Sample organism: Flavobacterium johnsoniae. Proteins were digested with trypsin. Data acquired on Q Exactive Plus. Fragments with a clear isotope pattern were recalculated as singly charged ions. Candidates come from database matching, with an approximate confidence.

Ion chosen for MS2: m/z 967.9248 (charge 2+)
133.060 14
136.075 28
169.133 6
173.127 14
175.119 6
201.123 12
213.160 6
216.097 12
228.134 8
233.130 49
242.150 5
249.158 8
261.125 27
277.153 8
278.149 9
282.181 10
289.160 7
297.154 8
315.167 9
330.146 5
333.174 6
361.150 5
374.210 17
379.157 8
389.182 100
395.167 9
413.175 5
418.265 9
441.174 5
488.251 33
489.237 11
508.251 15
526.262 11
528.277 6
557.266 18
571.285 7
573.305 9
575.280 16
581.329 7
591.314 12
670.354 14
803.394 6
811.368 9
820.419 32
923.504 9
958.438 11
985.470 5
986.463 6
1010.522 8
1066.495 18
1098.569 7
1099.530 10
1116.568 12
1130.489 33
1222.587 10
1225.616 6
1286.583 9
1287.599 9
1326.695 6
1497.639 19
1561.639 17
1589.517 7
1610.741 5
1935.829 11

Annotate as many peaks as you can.
175.119 (y1), 233.130 (a2), 261.125 (b2), 289.160 (y2), 374.210 (b3), 489.237 (b4), 811.368 (y6), 958.438 (y7), 1066.495 (y9-CH4SO), 1130.489 (y9), 1222.587 (y11-CH4SO), 1286.583 (y11), 1497.639 (y13-CH4SO), 1561.639 (y13)

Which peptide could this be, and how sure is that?
M[Oxidation]IIDC[Carbamidomethyl]GVGDFFM[Oxidation]EVNR
P(correct): 0.99

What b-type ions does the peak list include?
b2, b3 and b4.

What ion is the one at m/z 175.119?
The peak at m/z 175.119 is assigned to y1, which represents the last residue (R), charge 1+.